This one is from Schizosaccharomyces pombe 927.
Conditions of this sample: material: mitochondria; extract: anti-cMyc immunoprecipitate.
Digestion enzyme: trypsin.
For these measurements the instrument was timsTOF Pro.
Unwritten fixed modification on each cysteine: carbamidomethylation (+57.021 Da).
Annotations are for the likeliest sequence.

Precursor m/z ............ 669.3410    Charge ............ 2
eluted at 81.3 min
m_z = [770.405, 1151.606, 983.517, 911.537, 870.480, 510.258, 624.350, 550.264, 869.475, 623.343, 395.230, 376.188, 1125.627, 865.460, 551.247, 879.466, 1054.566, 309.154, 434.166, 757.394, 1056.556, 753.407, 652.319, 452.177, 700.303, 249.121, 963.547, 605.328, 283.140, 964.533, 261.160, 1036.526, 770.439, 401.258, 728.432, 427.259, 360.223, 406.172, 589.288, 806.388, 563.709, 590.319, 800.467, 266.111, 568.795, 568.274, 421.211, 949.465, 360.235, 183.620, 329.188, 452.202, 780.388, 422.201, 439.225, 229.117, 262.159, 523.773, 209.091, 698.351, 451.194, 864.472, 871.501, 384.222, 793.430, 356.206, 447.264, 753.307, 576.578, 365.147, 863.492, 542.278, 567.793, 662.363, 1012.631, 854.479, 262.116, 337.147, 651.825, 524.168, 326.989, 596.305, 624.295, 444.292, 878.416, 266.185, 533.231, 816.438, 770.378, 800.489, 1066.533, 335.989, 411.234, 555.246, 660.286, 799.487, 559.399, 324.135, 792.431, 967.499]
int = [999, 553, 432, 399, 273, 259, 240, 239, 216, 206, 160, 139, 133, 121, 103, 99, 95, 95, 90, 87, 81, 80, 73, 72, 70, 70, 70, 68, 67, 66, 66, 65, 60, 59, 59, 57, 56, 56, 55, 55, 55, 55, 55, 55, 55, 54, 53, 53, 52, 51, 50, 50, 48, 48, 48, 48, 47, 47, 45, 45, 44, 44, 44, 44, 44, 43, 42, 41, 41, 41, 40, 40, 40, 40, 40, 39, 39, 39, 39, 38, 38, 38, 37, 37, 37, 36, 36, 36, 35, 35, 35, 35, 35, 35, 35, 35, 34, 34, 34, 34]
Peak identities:
mz,ion
770.41,y6
1151.61,y10
983.52,y8
510.26,y4
550.26,b6-H2O
869.48,y7
623.34,y5
395.23,y3
376.19,internal FID
551.25,b6-NH3
1054.57,y9
452.18,b5-NH3
605.33,y5-H2O
283.14,internal PAN
261.16,internal FI
1036.53,y9-H2O
266.11,b3-H2O
568.27,b6
229.12,internal ID
451.19,b5-H2O
567.79,y10-NH3++
337.15,b4-H2O
596.31,y11-NH3++
Peptide candidates:
1) EGPANVFIDFTK: high, 99%
Modified residues: none
Calculated mass: 1336.6663 Da
Intensity explained: 46%
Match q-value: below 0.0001
Protein's organism: Schizosaccharomyces pombe
Measured neutral mass: 1336.667 Da
Order taken from the database: E1-G2, F10-K12